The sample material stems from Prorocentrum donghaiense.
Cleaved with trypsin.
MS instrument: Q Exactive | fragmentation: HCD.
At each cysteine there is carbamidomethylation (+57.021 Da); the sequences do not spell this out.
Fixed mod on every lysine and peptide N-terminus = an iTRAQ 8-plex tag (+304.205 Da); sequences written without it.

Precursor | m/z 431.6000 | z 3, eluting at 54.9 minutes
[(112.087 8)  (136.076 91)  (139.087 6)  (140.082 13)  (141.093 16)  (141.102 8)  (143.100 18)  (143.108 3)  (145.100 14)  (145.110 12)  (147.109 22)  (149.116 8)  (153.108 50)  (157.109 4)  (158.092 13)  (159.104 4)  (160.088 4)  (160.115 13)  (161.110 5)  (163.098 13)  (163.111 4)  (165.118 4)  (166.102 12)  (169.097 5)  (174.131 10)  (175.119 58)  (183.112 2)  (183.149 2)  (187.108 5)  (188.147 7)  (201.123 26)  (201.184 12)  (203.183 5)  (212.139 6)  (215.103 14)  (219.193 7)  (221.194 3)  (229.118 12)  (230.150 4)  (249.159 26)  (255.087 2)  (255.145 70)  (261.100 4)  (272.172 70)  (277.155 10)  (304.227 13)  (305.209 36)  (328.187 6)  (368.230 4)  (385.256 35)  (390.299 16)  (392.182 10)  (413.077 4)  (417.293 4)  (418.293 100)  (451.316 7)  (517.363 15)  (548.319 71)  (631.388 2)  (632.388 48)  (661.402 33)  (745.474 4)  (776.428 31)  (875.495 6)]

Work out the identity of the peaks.
175.12	y1+ +R
272.17	y2+ +P
385.26	y3+ +I
548.32	y4+ +Y
661.40	y5+ +L
776.43	y6+ +D
875.50	y7+ +V
418.29	b1+ +I
517.36	b2+ +V
632.39	b3+ +D
745.47	b4+ +L
157.11	y1-H2O+
158.09	y1-NH3+
255.15	y2-NH3+
368.23	y3-NH3+
390.30	a1+
187.11	internal VD-CO
201.12	internal DL-CO
215.10	internal VD
229.12	internal DL
249.16	internal LY-CO
277.16	internal LY
328.19	internal VDL
392.18	internal DLY
112.09	immonium R-NH3
136.08	immonium Y
305.21	intact tag

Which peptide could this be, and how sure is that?
IVDLYIPR, high

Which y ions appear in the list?
y1, y2, y3, y4, y5, y6 and y7.

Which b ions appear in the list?
b1, b2, b3 and b4.

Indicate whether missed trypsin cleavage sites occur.
None present.

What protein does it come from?
40S ribosomal protein S21 (PCOR1329_LOCUS7195, A0ABN9Q2L2, Prorocentrum cordatum), residues 8 to 15 (not unique: other genes encoding it, 1).